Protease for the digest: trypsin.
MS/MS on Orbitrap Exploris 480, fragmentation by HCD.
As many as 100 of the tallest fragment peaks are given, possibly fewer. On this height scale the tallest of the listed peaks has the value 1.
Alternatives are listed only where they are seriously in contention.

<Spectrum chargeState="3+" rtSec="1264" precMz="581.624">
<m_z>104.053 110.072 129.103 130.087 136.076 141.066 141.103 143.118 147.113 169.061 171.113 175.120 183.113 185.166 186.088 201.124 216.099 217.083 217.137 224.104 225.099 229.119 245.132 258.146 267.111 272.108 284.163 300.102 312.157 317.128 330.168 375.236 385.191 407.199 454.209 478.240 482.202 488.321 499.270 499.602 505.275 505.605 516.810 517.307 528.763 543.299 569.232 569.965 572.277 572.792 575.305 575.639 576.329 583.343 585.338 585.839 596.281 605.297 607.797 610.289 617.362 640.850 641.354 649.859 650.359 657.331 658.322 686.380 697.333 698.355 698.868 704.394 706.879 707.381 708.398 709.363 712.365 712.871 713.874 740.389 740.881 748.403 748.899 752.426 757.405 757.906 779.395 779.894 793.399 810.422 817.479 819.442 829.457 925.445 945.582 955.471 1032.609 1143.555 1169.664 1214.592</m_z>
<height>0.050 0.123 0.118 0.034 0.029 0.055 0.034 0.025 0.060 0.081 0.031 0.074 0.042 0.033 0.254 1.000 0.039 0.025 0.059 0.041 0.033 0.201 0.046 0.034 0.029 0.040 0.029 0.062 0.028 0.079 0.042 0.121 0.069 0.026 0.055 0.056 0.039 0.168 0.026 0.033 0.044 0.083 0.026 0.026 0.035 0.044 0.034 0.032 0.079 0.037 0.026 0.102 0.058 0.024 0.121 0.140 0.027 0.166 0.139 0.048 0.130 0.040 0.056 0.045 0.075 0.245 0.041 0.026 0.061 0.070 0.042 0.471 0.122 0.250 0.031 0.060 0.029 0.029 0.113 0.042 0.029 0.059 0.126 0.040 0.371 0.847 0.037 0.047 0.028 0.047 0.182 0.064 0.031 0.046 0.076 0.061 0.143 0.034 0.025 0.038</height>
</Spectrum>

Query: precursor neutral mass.
Taking the proton mass 1.00728 off the m/z and then multiplying by 3 gives 1741.850 Da.

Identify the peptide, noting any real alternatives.
ANMIVASTHNVPTMEK
P(correct): 0.99

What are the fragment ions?
immonium M 104.05; immonium H 110.07; y1-H2O+ 129.10; y1-NH3+ 130.09; y1+ 147.11; b2-NH3+ 169.06; b2+ 186.09; y2-H2O+ 258.15; b3-NH3+ 300.10; b3+ 317.13; y3+ 407.20; y8++ 478.24; y9++ 528.76; y10++ 572.28; y5+ 605.30; y11++ 607.80; y12++ 657.33; y13++ 713.87; y14++ 779.40; y14++ isotope 779.89; y8+ 955.47; y10+ 1143.56; y11+ 1214.59